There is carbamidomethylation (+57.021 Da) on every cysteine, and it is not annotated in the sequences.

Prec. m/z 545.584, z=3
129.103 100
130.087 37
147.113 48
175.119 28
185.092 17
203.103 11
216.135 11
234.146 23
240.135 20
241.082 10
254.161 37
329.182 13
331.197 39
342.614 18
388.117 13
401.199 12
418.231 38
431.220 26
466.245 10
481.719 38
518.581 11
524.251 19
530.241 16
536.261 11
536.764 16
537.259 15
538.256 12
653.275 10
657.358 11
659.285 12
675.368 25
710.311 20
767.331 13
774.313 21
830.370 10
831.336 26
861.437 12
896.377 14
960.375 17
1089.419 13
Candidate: RPM(+15.99)EEDGEEKSPSK
ID confidence: secure, 99%
Matched intensity: 74%; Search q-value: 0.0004; Organism: Homo sapiens; Measured neutral mass: 1633.730 Da; Order taken from the database: R1-P2
Interpreted peaks:
129.103 100 y1-H2O
130.087 37 y1-NH3
147.113 48 y1
175.119 28 ?
185.092 17 int. SP
203.103 11 ?
216.135 11 y2-H2O
234.146 23 y2
240.135 20 ?
241.082 10 ?
254.161 37 b2
329.182 13 y6-H2O^2
331.197 39 y3
342.614 18 ?
388.117 13 ?
401.199 12 b3
418.231 38 y4
431.220 26 y8^2
466.245 10 b4-CH4SO
481.719 38 ?
518.581 11 ?
524.251 19 parent-CH4SO^3
530.241 16 b4
536.261 11 ?
536.764 16 ?
537.259 15 ?
538.256 12 ?
653.275 10 ?
657.358 11 y6-H2O
659.285 12 b5
675.368 25 y6
710.311 20 b6-CH4SO
767.331 13 b7-CH4SO
774.313 21 b6
830.370 10 ?
831.336 26 b7
861.437 12 y8
896.377 14 b8-CH4SO
960.375 17 b8
1089.419 13 b9

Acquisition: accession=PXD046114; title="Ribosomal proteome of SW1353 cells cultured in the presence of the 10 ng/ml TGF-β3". Derived from Homo sapiens. Sample conditions: strain: SW1353; material: isolated ribosomes (cytoplasmic fraction); treatment: control (medium refresh); time: 3 days; medium: DMEM high glucose with 10% fetal calf serum; extract: sucrose cushion ribosome pellet. The proteins underwent trypsin digestion. MS used: Q Exactive HF.